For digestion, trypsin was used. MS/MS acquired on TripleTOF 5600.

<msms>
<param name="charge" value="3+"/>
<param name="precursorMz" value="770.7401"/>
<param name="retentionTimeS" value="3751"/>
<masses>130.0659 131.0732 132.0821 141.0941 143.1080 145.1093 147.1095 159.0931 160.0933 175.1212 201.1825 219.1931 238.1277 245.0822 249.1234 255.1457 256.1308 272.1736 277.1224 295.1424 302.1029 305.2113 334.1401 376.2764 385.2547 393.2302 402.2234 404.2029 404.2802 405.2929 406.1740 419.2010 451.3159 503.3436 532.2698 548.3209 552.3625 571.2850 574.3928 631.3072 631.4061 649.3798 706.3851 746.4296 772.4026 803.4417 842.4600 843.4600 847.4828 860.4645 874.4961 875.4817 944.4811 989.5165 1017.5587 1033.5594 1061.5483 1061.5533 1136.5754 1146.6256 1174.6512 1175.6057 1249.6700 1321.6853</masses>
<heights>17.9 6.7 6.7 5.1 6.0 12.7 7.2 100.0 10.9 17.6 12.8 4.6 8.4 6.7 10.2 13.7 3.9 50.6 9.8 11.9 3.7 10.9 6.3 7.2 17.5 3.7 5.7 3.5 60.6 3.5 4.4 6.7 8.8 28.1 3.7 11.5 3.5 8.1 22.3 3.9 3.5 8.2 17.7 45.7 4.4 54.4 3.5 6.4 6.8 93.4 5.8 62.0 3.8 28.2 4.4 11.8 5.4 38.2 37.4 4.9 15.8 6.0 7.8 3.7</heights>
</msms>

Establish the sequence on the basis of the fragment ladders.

Precursor: m/z 770.7401; charge: 3+; neutral mass: 2309.198 Da.

y series, read from the C-terminus, starting from water plus a proton (19.018):
y1 175.1212: +156.1034 = R
y2 272.1736: +97.0524 = P
y3 385.2547: +113.0811 = L/I
y4 548.3209: +163.0662 = Y
y6 706.3851: +158.0642 = perhaps A + S, or G + T (order unknown)
y7 803.4417: +97.0566 = P
y8 860.4645: +57.0228 = G
y9 989.5165: +129.0520 = E
y10 1136.5754: +147.0589 = F
y11 1249.6700: +113.0946 = L/I
From the final y ion to the whole peptide (MH+): 1060.54 = residues not identified by this step

We read the b series from the N-terminus, starting from a proton (1.007):
b1 404.2802: +403.2729 = V with the terminal +304.21
b2 503.3436: +99.0634 = V
b3 574.3928: +71.0492 = A
b4 631.4061: +57.0133 = G
b5 746.4296: +115.0235 = D
b6 875.4817: +129.0521 = E
b7 1061.5533: +186.0716 = W
b8 1174.6512: +113.0979 = L/I

These singly charged ions give only part of the sequence: (+304.21)-VVAGDEWLFEGP<gap 158.0642>YLPR. Each L may be isoleucine.

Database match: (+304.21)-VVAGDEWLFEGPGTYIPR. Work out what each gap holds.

GT accounts for the 158.0642 gap (calc. 158.069).
Total: 2309.200 Da calculated, 2309.198 Da from the precursor.

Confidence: 0.99
What each peak is:
* 159.0931 = imm. W
* 175.1212 = y1
* 255.1457 = y2-NH3
* 256.1308 = int PGT
* 272.1736 = y2
* 305.2113 = whole tag
* 334.1401 = int FEG
* 385.2547 = y3
* 402.2234 = y7++
* 404.2802 = b1
* 503.3436 = b2
* 548.3209 = y4
* 574.3928 = b3
* 631.4061 = b4
* 706.3851 = y6
* 746.4296 = b5
* 803.4417 = y7
* 842.4600 = y8-H2O
* 847.4828 = a6
* 860.4645 = y8
* 875.4817 = b6
* 989.5165 = y9
* 1033.5594 = a7
* 1061.5533 = b7
* 1136.5754 = y10
* 1174.6512 = b8
* 1249.6700 = y11
* 1321.6853 = b9